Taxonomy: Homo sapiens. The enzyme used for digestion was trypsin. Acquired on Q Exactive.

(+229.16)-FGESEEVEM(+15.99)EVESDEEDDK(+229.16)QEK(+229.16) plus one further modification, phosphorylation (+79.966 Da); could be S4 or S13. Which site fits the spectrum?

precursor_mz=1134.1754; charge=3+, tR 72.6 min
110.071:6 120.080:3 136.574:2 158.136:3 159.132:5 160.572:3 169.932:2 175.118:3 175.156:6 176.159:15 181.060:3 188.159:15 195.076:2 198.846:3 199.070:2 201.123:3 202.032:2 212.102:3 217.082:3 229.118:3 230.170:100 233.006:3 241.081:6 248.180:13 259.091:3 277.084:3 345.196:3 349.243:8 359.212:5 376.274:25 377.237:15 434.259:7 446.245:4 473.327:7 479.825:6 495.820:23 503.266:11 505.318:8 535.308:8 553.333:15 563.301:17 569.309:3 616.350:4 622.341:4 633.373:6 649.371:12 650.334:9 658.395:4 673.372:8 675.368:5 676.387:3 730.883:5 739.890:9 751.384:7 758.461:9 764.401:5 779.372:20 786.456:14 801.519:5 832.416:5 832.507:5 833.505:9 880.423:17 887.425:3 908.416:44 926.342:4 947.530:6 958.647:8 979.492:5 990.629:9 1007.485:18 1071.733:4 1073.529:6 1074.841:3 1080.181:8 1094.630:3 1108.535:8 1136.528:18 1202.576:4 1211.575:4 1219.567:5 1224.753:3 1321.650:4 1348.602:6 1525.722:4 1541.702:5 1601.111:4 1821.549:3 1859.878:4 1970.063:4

When tested against b(5) at 779.372, b(6) at 908.416 and b(7) at 1007.485, the placement at S13 holds and the placement at S4 does not. (+229.16)-FGESEEVEM(+15.99)EVES(+79.97)DEEDDK(+229.16)QEK(+229.16), modified at S13.

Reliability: 0.99
What each peak is: 120.080 = imm. F, 230.170 = whole tag, 349.243 = a(1), 376.274 = y(1), 377.237 = b(1), 434.259 = b(2), 495.820 = y(4)^2+, 505.318 = y(2), 535.308 = a(3), 553.333 = y(5)^2+, 563.301 = b(3), 616.350 = y(3)-NH3, 622.341 = a(4), 633.373 = y(3), 650.334 = b(4), 675.368 = y(7)^2+, 730.883 = y(8)-H2O^2+, 739.890 = y(8)^2+, 751.384 = a(5), 779.372 = b(5), 880.423 = a(6), 908.416 = b(6), 979.492 = a(7), 990.629 = y(4), 1007.485 = b(7), 1108.535 = a(8), 1136.528 = b(8), 1219.567 = b(9)-CH4SO, 1348.602 = b(10)-CH4SO